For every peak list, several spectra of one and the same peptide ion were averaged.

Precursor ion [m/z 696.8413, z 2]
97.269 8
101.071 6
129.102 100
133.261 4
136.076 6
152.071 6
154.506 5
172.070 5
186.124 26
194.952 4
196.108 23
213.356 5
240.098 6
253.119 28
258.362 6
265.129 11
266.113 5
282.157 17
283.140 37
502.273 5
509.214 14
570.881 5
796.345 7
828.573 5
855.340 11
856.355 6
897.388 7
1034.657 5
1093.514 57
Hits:
1) NGKPVTGDEYNAK (highly likely, 90%)
Molecular formula: C59H93N17O22; Calculated mass: 1391.6681 Da; Explained intensity: 55%; Protein: Probable diguanylate cyclase DgcI (dgcI, P75801); Taxon: Escherichia coli
Ions assigned:
97.269 8 ?
101.071 6 ?
129.102 100 y1-H2O
133.261 4 ?
136.076 6 Imm-Y
152.071 6 ?
154.506 5 ?
172.070 5 b2
186.124 26 ?
194.952 4 ?
196.108 23 ?
213.356 5 ?
240.098 6 ?
253.119 28 ?
258.362 6 ?
265.129 11 ?
266.113 5 ?
282.157 17 b3-H2O
283.140 37 b3-NH3
502.273 5 ?
509.214 14 ?
570.881 5 ?
796.345 7 y7
828.573 5 ?
855.340 11 ?
856.355 6 ?
897.388 7 y8
1034.657 5 ?
1093.514 57 y10

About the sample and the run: Sample organism: Escherichia coli. Fragmentation technique: HCD.